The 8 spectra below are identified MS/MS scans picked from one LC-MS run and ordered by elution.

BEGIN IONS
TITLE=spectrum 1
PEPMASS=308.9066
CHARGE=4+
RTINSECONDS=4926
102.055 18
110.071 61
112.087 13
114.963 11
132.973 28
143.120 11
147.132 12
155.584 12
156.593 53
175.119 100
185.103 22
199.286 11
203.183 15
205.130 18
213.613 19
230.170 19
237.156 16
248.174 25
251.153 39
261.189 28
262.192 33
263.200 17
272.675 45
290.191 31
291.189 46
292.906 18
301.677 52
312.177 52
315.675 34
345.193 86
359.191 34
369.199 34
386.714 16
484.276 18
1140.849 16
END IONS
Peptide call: (tmt)-DRESM(ox)GHR
How sure: 0.99
Mass error: +3.4 ppm | Share of listed intensity explained: 56% | From protein: Heterogeneous nuclear ribonucleoprotein F (Hnrnpf, Q9Z2X1)
Ion assignments: 102.06 (Imm-E); 110.07 (Imm-H); 112.09 (Imm-R-NH3); 156.59 (y2^2); 175.12 (y1); 185.10 (y3^2); 230.17 (tag ion); 251.15 (b2^2); 292.91 (prec-CH4SO^4); 312.18 (y2); 315.68 (b3^2); 345.19 (b1); 359.19 (b4^2); 369.20 (y3); 484.28 (b2-NH3)

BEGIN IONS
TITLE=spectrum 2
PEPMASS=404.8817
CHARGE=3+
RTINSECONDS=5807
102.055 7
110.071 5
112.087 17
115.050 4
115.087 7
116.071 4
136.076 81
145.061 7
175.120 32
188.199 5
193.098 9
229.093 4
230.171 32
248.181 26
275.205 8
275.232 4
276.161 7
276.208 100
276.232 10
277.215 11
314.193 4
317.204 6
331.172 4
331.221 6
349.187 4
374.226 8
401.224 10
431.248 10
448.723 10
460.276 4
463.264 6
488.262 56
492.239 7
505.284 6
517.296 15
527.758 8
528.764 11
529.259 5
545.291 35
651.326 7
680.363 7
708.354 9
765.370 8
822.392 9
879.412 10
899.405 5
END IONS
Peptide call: (tmt)-SGGGGYSSRR
How sure: 0.99
Mass error: +1.9 ppm | Share of listed intensity explained: 51% | From protein: Serine/arginine-rich splicing factor 6 (Srsf6, Q3TWW8)
Ion assignments: 112.09 (Imm-R-NH3); 115.05 (int. GG); 136.08 (Imm-Y); 175.12 (y1); 229.09 (int. GGGG); 230.17 (tag ion); 314.19 (y2-NH3); 317.20 (b1); 331.17 (int. SSR); 331.22 (y2); 374.23 (b2); 401.22 (y3-NH3); 431.25 (b3); 448.72 (y9^2); 505.28 (y4); 517.30 (a5); 545.29 (b5); 651.33 (y5-NH3); 680.36 (a6); 708.35 (b6); 765.37 (y7-NH3); 822.39 (y8-NH3); 879.41 (y9-NH3)

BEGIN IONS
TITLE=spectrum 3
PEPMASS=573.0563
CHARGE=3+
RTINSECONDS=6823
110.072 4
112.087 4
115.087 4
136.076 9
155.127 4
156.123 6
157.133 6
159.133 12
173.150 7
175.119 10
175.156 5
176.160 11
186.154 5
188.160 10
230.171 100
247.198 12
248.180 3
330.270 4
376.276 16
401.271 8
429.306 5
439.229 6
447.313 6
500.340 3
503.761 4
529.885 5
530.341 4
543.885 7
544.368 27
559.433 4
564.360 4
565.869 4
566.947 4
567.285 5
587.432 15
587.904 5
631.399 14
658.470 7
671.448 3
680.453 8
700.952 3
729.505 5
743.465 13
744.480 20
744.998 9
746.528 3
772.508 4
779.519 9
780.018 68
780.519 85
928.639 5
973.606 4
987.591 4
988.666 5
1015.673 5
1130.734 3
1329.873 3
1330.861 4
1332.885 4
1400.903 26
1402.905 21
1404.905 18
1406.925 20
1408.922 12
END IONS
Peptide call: (tmt)-K(tmt)AAK(tmt)SPAK(tmt)
How sure: 0.99
Mass error: +2.2 ppm | Share of listed intensity explained: 30%
Ion assignments: 230.17 (tag ion); 376.28 (y1); 429.31 (y2-H2O); 447.31 (y2); 543.89 (b4^2); 544.37 (y3); 559.43 (a1); 565.87 (y7^2); 587.43 (b1); 631.40 (y4); 658.47 (b2); 671.45 (b7^2); 729.51 (b3); 988.67 (y5); 1130.73 (y7)

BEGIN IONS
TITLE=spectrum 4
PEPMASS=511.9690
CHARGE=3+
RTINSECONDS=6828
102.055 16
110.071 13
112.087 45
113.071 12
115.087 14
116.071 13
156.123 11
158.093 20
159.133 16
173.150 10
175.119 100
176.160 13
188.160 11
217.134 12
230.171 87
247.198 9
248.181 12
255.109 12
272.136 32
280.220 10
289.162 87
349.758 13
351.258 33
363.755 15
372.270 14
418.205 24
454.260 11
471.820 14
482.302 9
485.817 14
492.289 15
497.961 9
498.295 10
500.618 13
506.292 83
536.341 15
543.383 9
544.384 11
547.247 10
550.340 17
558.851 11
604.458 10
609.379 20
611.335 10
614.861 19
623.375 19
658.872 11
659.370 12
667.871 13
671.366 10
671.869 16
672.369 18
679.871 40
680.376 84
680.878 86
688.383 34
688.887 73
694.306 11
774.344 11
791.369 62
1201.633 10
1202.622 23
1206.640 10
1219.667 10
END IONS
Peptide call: (tmt)-K(tmt)RPFEENR
How sure: 0.99
Mass error: +1.5 ppm | Share of listed intensity explained: 45% | From protein: Heterogeneous nuclear ribonucleoprotein U-like protein 1 (Hnrnpul1, Q8VDM6)
Ion assignments: 102.06 (Imm-E); 112.09 (Imm-R-NH3); 158.09 (y1-NH3); 175.12 (y1); 230.17 (tag ion); 272.14 (y2-NH3); 289.16 (y2); 363.76 (b2-NH3^2); 372.27 (b2^2); 418.21 (y3); 485.82 (b4-NH3^2); 506.29 (prec-NH3^3); 547.25 (y4); 550.34 (b5-NH3^2); 558.85 (b5^2); 614.86 (b6-NH3^2); 623.38 (b6^2); 774.34 (y6-NH3); 791.37 (y6)

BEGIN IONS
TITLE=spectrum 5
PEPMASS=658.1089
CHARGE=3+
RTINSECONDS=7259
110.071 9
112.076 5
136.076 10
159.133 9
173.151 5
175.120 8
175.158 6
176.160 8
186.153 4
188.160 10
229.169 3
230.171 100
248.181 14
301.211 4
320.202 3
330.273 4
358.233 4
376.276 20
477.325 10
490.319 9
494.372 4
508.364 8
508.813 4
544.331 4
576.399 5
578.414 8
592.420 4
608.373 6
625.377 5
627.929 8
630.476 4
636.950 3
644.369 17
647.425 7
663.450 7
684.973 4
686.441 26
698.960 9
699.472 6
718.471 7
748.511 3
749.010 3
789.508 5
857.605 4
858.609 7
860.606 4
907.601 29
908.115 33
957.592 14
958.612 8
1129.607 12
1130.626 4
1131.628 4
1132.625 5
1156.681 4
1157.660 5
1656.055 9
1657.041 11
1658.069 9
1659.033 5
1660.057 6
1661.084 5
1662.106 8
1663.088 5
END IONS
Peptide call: (tmt)-AK(tmt)K(tmt)PAAAAVTK(tmt)
How sure: 0.99
Mass error: +1.7 ppm | Share of listed intensity explained: 37% | From protein: Histone H1.2 (H1-2, P15864)
Ion assignments: 230.17 (tag ion); 301.21 (b1); 376.28 (y1); 477.33 (y2); 508.36 (b3^2); 576.40 (y3); 592.42 (b5^2); 627.93 (b6^2); 630.48 (a2); 647.43 (y4); 663.45 (b7^2); 698.96 (b8^2); 718.47 (y5); 748.51 (b9^2); 749.01 (b9^2 isotope); 789.51 (y6); 957.59 (y8)

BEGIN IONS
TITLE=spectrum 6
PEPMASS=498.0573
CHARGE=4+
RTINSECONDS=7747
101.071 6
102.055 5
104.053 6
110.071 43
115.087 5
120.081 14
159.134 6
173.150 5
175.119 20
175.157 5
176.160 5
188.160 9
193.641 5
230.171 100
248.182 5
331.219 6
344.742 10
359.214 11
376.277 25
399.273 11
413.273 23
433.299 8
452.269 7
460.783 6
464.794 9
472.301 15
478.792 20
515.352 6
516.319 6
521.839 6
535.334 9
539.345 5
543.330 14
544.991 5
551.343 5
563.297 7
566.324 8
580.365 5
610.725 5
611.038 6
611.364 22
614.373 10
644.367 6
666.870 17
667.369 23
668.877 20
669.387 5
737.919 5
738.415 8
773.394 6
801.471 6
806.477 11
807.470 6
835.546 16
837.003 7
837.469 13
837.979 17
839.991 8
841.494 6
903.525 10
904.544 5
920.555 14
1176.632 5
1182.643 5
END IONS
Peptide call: (tmt)-TK(tmt)HMLPSGFRK(tmt)
How sure: 0.99
Mass error: +2.0 ppm | Share of listed intensity explained: 43% | From protein: Large ribosomal subunit protein eL32 (Rpl32, P62911)
Ion assignments: 104.05 (Imm-M); 110.07 (Imm-H); 120.08 (Imm-F); 230.17 (tag ion); 331.22 (b1); 344.74 (b2^2); 376.28 (y1); 413.27 (b3^2); 452.27 (y6-NH3^2); 460.78 (y6^2); 478.79 (b4^2); 515.35 (y2-NH3); 535.33 (b5^2); 806.48 (y5-NH3); 807.47 (b10^2); 903.53 (y6-NH3); 920.56 (y6)

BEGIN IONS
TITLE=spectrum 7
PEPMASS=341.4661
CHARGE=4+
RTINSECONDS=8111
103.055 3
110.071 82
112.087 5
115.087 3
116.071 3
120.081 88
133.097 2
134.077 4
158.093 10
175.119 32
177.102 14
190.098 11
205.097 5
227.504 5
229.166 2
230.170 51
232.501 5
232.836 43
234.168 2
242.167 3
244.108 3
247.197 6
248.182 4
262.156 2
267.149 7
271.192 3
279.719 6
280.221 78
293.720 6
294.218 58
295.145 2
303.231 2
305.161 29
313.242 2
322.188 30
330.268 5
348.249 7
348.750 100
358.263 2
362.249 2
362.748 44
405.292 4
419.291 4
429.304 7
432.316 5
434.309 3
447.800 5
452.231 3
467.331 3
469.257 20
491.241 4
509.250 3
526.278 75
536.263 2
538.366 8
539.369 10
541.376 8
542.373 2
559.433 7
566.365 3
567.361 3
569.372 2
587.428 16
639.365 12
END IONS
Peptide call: (tmt)-K(tmt)HLGFFR
How sure: 0.99
Mass error: +1.1 ppm | Share of listed intensity explained: 62% | From protein: rRNA-processing protein UTP23 homolog (Utp23, Q9CX11)
Ion assignments: 110.07 (Imm-H); 112.09 (Imm-R-NH3); 120.08 (Imm-F); 158.09 (y1-NH3); 175.12 (y1); 177.10 (int. GF-CO); 205.10 (int. GF); 230.17 (tag ion); 242.17 (b2^3); 267.15 (int. FF-CO); 294.22 (b1^2); 295.15 (int. FF); 305.16 (y2-NH3); 322.19 (y2); 362.75 (b2^2); 419.29 (b3^2); 447.80 (b4^2); 452.23 (y3-NH3); 469.26 (y3); 509.25 (y4-NH3); 526.28 (y4); 559.43 (a1); 587.43 (b1); 639.37 (y5)

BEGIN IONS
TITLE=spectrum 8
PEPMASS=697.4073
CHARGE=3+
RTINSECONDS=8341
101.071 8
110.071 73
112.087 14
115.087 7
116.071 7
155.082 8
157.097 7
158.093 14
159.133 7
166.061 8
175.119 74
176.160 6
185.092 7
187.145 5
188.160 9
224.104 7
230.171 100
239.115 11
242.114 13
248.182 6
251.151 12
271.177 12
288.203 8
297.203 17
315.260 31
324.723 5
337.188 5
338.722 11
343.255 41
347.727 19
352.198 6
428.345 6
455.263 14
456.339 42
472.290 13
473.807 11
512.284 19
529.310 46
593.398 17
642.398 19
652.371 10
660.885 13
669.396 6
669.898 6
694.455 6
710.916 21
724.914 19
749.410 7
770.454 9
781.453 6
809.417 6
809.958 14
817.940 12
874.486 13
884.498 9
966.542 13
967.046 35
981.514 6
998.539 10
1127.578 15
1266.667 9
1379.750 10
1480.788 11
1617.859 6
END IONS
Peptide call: (tmt)-IIHTLRENNQIGPSLR
How sure: 0.99
Mass error: +2.0 ppm | Share of listed intensity explained: 83% | From protein: NFX1-type zinc finger-containing protein 1 (Znfx1, Q8R151)
Ion assignments: 101.07 (Imm-Q); 110.07 (Imm-H); 112.09 (Imm-R-NH3); 155.08 (int. GP); 157.10 (int. PS-CO); 158.09 (y1-NH3); 175.12 (y1); 185.09 (int. PS); 224.10 (int. GPS-H2O); 230.17 (tag ion); 239.12 (int. HT); 242.11 (int. GPS); 251.15 (int. IH); 271.18 (y2-NH3); 288.20 (y2); 297.20 (b3^2); 315.26 (a1); 338.72 (b4-H2O^2); 343.26 (b1); 347.73 (b4^2); 352.20 (int. IHT); 428.35 (a2); 455.26 (y4-NH3); 456.34 (b2); 472.29 (y4); 473.81 (b6-NH3^2); 512.28 (y5-NH3); 529.31 (y5); 593.40 (b3); 642.40 (y6); 652.37 (b9-NH3^2); 660.89 (b9^2); 724.91 (b10^2); 749.41 (y13^2); 770.45 (y7); 781.45 (b11^2); 817.94 (y14^2); 874.49 (y15^2); 884.50 (y8); 981.51 (y9-NH3); 998.54 (y9); 1127.58 (y10); 1266.67 (y11-NH3); 1379.75 (y12-NH3); 1480.79 (y13-NH3); 1617.86 (y14-NH3)

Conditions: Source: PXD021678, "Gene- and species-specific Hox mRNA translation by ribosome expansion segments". The origin of the sample is Mus musculus. The study asks how a stem-loop in the 5' UTR of mouse Hoxa9 mRNA recruits ribosomes through rRNA expansion segment ES9S. RNA-protein complexes were pulled down with 4xS1m-aptamer fusion RNAs (Hoxa9 elements P3 and P4 in C3H/10T1/2 cell lysate; Hoxa9 IRES180 and an unrelated viral IRES in E11.5 embryo lysate) against an aptamer-only control, and quantified by TMT 6plex. 4xS1m aptamer RNA affinity pulldown from cryomilled lysates, RNase A elution, reduction/alkylation, trypsin digestion, C18 desalting, TMT 6plex labelling; nano-UPLC C18 180 min gradient, Orbitrap Elite data-dependent top-15 HCD. The sample: strain: C3H/10T1/2; material: cell lysate; extract: 4xS1m aptamer RNA pulldown, RNase A eluate. Digestion was done with trypsin. The measurements used LTQ Orbitrap Elite as the mass spectrometer and HCD for fragmentation.